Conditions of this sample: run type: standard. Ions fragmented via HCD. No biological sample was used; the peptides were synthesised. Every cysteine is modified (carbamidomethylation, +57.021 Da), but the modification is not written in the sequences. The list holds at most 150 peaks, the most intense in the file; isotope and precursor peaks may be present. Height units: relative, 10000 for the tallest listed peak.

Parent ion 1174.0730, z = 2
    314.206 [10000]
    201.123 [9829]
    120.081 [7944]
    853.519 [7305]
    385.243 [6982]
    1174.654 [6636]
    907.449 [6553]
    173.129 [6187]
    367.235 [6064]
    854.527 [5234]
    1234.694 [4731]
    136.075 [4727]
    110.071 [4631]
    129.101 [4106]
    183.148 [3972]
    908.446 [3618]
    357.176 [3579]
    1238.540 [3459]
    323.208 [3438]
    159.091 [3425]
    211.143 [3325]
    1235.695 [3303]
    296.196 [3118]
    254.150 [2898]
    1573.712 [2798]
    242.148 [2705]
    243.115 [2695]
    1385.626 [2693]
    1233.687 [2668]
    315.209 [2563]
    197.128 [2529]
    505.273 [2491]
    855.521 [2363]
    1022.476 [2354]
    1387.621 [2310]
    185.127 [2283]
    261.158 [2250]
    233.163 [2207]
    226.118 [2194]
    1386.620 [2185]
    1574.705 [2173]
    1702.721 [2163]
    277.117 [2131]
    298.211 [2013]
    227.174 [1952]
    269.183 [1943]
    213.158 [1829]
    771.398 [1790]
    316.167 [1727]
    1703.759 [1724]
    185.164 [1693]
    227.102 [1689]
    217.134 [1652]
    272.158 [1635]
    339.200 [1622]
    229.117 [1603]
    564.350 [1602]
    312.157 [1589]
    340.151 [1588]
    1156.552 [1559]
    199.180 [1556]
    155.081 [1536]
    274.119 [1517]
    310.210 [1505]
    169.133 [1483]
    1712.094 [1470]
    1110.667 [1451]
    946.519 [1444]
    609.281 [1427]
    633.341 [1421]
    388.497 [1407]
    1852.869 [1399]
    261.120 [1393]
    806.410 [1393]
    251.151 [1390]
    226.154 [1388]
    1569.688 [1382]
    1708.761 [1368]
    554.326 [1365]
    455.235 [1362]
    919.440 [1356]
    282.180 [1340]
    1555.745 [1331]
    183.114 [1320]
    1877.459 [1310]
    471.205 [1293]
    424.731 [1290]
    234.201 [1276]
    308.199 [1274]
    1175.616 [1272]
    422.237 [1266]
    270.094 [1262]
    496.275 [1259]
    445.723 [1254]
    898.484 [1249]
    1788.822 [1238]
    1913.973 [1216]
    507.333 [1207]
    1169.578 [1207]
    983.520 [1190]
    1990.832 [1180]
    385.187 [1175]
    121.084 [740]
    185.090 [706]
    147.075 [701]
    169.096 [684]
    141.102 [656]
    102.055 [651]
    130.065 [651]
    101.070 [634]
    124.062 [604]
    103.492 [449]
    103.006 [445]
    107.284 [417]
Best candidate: SILALFESTFSEDSSVERTQT (confidence 0.99)
Chemical formula: C101H159N25O39 | Mass error: +3.7 ppm | Bond coverage: 10 of 20 | Order not shown by the fragments: S1-I2, L5-F6, S8-T9, S11-E12, S14-E17, R18-T21
Fragment matches: 101.07 [Q immonium], 102.06 [y1-H2O+], 120.08 [F immonium], 121.08 [F immonium isotope], 173.13 [a2+], 183.11 [b2-H2O+], 201.12 [b2+], 296.20 [b3-H2O+], 298.21 [int(ILA)], 314.21 [b3+], 315.21 [b3+ isotope], 367.24 [b4-H2O+], 385.24 [b4+], 505.27 [y4+], 907.45 [y8+], 908.45 [y8+ isotope], 1022.48 [y9+], 1238.54 [y11+], 1385.63 [y12+], 1386.62 [y12+ isotope], 1387.62 [y12+ 2nd isotope], 1573.71 [y14+], 1574.71 [y14+ isotope], 1702.72 [y15+]